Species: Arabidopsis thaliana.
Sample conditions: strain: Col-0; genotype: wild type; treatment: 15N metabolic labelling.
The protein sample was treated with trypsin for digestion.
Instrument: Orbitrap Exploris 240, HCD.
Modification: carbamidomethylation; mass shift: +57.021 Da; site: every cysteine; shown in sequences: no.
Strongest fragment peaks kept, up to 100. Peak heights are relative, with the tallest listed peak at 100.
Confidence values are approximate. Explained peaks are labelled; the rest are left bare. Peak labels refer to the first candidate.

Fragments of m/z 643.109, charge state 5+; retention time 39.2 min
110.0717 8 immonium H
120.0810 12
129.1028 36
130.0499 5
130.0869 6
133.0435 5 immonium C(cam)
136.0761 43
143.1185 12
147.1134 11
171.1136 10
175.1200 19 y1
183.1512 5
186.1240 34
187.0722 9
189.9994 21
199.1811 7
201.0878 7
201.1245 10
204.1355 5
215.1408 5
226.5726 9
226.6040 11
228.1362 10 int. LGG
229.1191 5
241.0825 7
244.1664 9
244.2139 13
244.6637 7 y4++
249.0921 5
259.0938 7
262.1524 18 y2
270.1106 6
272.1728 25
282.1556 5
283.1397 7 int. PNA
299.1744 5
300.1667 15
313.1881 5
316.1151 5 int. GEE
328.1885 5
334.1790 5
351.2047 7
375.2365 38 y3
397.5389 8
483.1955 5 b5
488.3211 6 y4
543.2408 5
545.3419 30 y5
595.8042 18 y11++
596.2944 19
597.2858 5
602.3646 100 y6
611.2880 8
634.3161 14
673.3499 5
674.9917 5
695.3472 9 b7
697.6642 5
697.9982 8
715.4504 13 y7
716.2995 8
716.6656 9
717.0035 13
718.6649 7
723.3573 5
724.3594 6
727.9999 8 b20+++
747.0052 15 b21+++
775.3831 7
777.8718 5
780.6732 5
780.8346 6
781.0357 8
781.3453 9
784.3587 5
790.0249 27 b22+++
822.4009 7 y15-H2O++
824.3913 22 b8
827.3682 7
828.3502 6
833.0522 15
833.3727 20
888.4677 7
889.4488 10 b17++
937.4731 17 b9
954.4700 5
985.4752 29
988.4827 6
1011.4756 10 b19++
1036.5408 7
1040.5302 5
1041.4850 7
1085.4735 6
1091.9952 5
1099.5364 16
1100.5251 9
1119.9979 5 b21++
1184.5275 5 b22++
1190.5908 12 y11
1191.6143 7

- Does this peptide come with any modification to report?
  No, nothing to report.

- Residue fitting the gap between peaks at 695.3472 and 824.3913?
  gap=129.0441; residue=glutamate (E); residue mass=129.0426

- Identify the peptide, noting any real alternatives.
  SSGHNLVELPNAGHHVQEDCGEELGGIISR [very high]

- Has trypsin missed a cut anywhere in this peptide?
  None present.

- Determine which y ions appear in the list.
  y1, y2, y3, y4, y5, y6, y7 and y11.